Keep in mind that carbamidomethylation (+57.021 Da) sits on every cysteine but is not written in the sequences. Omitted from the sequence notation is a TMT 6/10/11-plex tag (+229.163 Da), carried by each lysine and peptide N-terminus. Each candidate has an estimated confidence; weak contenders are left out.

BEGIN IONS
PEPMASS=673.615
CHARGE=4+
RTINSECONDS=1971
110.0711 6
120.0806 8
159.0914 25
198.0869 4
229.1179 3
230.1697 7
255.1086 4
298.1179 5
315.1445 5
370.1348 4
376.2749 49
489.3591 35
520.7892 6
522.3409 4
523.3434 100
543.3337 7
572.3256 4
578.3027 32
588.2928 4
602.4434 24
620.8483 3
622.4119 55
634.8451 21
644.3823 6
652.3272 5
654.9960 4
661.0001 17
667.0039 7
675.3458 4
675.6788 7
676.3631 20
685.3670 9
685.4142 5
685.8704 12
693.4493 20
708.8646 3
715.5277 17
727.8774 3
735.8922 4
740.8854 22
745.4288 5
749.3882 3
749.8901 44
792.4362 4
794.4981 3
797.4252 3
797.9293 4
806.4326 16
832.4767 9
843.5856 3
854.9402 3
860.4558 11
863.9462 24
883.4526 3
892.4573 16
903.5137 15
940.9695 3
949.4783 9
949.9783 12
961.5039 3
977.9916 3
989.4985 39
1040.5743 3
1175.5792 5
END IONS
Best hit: GVEGLFAHDLTEIDGNTAVFK, very strong
Chemical formula: C116[13C]8H193N27[15N]2O37
Explained intensity: 66%
Cleavages seen: 17 of 20
Protein's organism: Chaetomium thermophilum
Ion assignments: {"110.07": "imm(H)", "120.08": "imm(F)", "229.12": "internal VE", "230.17": "whole tag", "376.27": "y1", "520.79": "b8^2", "523.34": "y2", "572.33": "b4", "578.30": "b9^2", "622.41": "y3", "634.85": "b10^2", "676.36": "b11-18^2", "685.37": "b11^2", "685.41": "b5", "685.87": "b11^2+i", "693.45": "y4", "740.89": "b12-18^2", "749.89": "b12^2", "794.50": "y5", "797.43": "b13-18^2", "797.93": "b13-18^2+i", "806.43": "b13^2", "832.48": "b6", "854.94": "b14-18^2", "863.95": "b14^2", "883.45": "b15-18^2", "892.46": "b15^2", "903.51": "b7", "940.97": "b16-17^2", "949.48": "b16^2", "949.98": "b16^2+i", "1040.57": "b8"}

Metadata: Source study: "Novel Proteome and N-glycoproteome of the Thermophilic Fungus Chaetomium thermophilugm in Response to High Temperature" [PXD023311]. Organism(s): Thermochaetoides thermophila. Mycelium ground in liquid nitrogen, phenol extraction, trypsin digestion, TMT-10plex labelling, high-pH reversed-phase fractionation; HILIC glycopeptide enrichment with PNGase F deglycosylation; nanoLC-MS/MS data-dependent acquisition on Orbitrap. Experimental condition: strain: CGMCC 3.17990; material: mycelium; medium: CCM medium; time: 3 days growth; temperature: 30, 50 and 55 °C mixed in one TMT set; fraction: 18. For digestion, trypsin was used. MS2 spectra: HCD, acquired on Q Exactive Plus.